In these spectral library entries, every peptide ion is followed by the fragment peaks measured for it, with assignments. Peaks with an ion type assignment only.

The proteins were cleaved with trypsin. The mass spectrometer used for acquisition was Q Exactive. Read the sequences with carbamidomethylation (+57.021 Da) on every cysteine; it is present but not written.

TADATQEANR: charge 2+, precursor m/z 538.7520
[101.071,19][immonium Q]  [145.097,100][a2]  [155.081,6][b2-H2O]  [158.092,2][y1-NH3]  [159.076,7][internal AD-CO]  [173.092,51][b2]  [175.118,19][y1]  [186.087,3][internal AN]  [187.070,9][internal AD]  [230.112,7][internal TQ]
[258.107,3][internal QE]  [270.107,9][b3-H2O]  [272.134,3][y2-NH3]  [288.119,43][b3]  [289.161,3][y2]  [331.161,2][a4]  [341.146,6][b4-H2O]  [359.154,2][b4]  [360.198,19][y3]  [489.241,25][y4]
[599.286,3][y5-H2O]  [617.298,29][y5]  [701.325,2][y6-NH3]  [718.347,49][y6]  [771.369,3][y7-H2O]  [772.359,3][y7-NH3]  [789.384,41][y7]  [886.394,6][y8-H2O]  [887.384,8][y8-NH3]  [904.410,65][y8]
[975.439,7][y9]
P(correct): 0.99

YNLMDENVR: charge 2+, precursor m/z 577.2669
[102.055,2][immonium E]  [104.053,4][immonium M]  [136.075,100][immonium Y]  [158.092,3][y1-NH3]  [175.119,19][y1]  [200.139,7][internal NL-CO]  [228.135,3][internal NL]  [244.092,2][internal EN]  [250.118,8][a2]  [261.086,13][b2-NH3]
[278.113,39][b2]  [374.169,3][b3-NH3]  [388.230,3][y3]  [391.196,3][b3]  [517.272,20][y4]  [632.298,41][y5]  [763.339,39][y6]  [876.421,31][y7]  [990.459,10][y8]
P(correct): 0.99